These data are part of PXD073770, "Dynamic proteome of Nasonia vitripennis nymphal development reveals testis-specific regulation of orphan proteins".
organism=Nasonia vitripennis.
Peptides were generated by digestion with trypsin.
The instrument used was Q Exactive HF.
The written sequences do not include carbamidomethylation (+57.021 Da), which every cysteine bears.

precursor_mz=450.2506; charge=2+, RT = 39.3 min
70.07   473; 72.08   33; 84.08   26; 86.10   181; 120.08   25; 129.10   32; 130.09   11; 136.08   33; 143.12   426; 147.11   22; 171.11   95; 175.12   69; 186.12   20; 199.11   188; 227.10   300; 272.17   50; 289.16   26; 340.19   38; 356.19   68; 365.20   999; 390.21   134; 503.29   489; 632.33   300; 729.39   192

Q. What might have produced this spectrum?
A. GLPELTNR
Probability correct: 99%
Alternatives: none in contention

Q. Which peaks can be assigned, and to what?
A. imm P = 70.07, imm L/I = 86.10, a2 = 143.12, b2 = 171.11, y1 = 175.12, internal PE-CO = 199.11, internal PE = 227.10, y2 = 289.16, internal LPE = 340.19, y6-H2O^2 = 356.19, y6^2 = 365.20, y3 = 390.21, y4 = 503.29, y5 = 632.33, y6 = 729.39

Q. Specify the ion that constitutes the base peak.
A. Assignment for m/z 365.20: y6^2, i.e. the last 6 residues (PELTNR), charge 2+.